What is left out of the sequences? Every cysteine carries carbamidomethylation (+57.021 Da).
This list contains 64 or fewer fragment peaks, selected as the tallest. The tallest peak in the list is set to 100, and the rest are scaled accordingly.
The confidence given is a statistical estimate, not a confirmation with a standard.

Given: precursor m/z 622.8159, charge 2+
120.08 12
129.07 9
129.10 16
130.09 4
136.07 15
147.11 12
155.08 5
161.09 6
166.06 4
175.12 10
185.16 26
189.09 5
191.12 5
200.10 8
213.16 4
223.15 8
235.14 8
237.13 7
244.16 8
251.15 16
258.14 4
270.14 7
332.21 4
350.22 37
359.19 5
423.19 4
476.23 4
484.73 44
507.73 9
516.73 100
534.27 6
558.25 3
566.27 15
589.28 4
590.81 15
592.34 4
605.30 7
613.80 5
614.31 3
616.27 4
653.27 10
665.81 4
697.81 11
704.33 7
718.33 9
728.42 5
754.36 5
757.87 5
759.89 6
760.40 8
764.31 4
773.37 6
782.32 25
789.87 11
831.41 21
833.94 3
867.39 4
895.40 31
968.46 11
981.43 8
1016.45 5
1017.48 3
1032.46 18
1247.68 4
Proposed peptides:
1. IVHLETEM(ox)EK: 99%
Formula: C53H89N13O19S
Calculated mass: 1243.6118 Da
Explained intensity: 69%
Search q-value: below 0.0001
Protein: Spindle-defective protein 5 (spd-5, P91349)
Precursor neutral mass: 1243.617 Da
Stretches of unproven order: T6-E7, M8-E9
Assigned peaks: 129.10 is y1-H2O | 130.09 is y1-NH3 | 147.11 is y1 | 185.16 is a2 | 213.16 is b2 | 223.15 is int(HL-CO) | 237.13 is int(VH) | 251.15 is int(HL) | 258.14 is y2-H2O | 332.21 is b3-H2O | 350.22 is b3 | 359.19 is y3-CH4SO | 423.19 is y3 | 476.23 is b8-H2O^2+ | 484.73 is y8-CH4SO^2+ | 507.73 is y8-H2O^2+ | 516.73 is y8^2+ | 534.27 is y9-CH4SO^2+ | 566.27 is y9^2+ | 589.28 is y5-CH4SO | 590.81 is prec-CH4SO^2+ | 592.34 is b5 | 613.80 is prec-H2O^2+ | 653.27 is y5 | 718.33 is y6-CH4SO | 764.31 is y6-H2O | 782.32 is y6 | 831.41 is y7-CH4SO | 895.40 is y7 | 968.46 is y8-CH4SO | 1032.46 is y8

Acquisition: Species of origin: Caenorhabditis elegans. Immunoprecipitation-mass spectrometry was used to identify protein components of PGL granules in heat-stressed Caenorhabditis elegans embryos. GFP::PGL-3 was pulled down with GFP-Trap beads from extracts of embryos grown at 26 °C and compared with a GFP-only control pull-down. The sample: material: embryos; treatment: heat stress (26 °C); extract: GFP-Trap immunoprecipitation. The protease here was trypsin. Mass spectrometer: Orbitrap Exploris 480. Fragmentation method: HCD.